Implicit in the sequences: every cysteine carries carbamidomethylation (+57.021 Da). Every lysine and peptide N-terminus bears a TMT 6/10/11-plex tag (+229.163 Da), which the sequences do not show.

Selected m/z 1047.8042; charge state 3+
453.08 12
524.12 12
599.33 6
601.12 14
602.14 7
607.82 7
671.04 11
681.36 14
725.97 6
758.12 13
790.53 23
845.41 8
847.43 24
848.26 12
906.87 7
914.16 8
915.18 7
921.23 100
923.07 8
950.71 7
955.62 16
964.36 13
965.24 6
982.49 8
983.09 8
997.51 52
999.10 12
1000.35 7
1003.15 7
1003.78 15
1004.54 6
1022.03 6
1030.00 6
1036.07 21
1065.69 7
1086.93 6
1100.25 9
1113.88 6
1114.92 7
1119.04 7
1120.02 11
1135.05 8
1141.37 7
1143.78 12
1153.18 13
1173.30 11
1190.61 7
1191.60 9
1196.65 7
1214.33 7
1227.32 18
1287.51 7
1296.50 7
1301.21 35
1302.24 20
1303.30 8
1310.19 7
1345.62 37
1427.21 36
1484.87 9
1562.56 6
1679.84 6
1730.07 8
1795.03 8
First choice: SHTVTTTTSSFAENFSTTS(ph)SSFAYDR [60%]; alternatively SHTVTTTTSSFAENFSTTSS(ph)SFAYDR [10%]; alternatively SHTVTTTTSSFAENFSTT(ph)SSSFAYDR [10%]; alternatively SHTVTTTTSSFAENFST(ph)TSSSFAYDR [5%]
Too few site-determining ions to place the modification firmly.
Species: Mus musculus | Measured neutral mass: 3140.391 Da
Peak assignments, taking the likeliest candidate:
921.23 → b15++
1301.21 → y11
847.43 → b14++
790.53 → b13++
1302.24 → y11 isotope
1227.32 → b21-NH3++ or b21-H2O++
964.36 → b16++
758.12 → y6
1143.78 → y20++ or b20-H3PO4++
524.12 → y4
453.08 → y3
999.10 → y17++
671.04 → y5
1100.25 → b19-H3PO4++
914.16 → y8-H3PO4
845.41 → y7
1065.69 → b18++
1296.50 → b23-H3PO4++
1214.33 → y10
725.97 → b12++
1562.56 → y13

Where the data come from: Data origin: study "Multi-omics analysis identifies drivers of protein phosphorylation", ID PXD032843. The specimen is from Mus musculus. Conditions of this sample: strain: Collaborative Cross strains (mixed in multiplex); material: liver; treatment: fasted 6 hours; extract: Fe-NTA phosphopeptide enrichment; multiplexed samples: male and female mice of 58 Collaborative Cross strains plus pooled reference. The enzyme used for digestion was trypsin. The method of fragmentation was CID. Fragment m/z values are accurate only to about 0.5.